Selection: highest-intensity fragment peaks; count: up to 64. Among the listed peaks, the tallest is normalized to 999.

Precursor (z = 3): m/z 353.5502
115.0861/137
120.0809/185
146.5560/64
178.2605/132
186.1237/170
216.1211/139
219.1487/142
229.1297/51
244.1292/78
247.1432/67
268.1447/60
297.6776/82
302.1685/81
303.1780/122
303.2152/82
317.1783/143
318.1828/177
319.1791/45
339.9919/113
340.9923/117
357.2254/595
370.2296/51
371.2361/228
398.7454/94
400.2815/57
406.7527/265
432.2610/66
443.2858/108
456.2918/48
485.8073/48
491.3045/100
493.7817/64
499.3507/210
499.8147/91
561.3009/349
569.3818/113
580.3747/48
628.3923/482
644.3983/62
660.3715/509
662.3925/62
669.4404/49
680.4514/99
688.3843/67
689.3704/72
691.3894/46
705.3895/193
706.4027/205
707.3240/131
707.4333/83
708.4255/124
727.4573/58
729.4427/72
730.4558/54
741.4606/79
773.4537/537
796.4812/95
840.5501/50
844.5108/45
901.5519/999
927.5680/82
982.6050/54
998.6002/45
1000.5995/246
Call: FVAPEVLKR (prob. 99%)
Modifications: none; Chemical formula: C50H83N13O12; Monoisotopic mass: 1057.6284 Da; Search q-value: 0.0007; Precursor neutral mass: 1057.629 Da; Residues the ladder does not order: none
Interpreted peaks:
  303.22 y2 +KR
  644.40 y5 +EVL
  741.46 y6 +P
  371.24 y6 2+
  406.75 y7 2+ +A
  456.29 y8 2+ +V
  400.28 z3 +LKR
  499.35 z4 +V
  628.39 z5 +E
  796.48 z7 +AP
  398.75 z7 2+
  247.14 b2 +FV
  318.18 b3 +A
  432.26 c4
  561.30 c5 +E
  660.37 c6 +V
  773.45 c7 +L
  901.55 c8 +K
  229.13 b2-H2O
  219.15 a2
  120.08 F immonium

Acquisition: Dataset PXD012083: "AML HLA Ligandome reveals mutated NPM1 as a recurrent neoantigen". Biological source: Homo sapiens. Recorded for this sample: clinical group: acute myeloid leukemia; extract: HLA-bound peptides (immunoprecipitation). Undigested sample; no protease applied. Fragmentation was carried out by EThcD.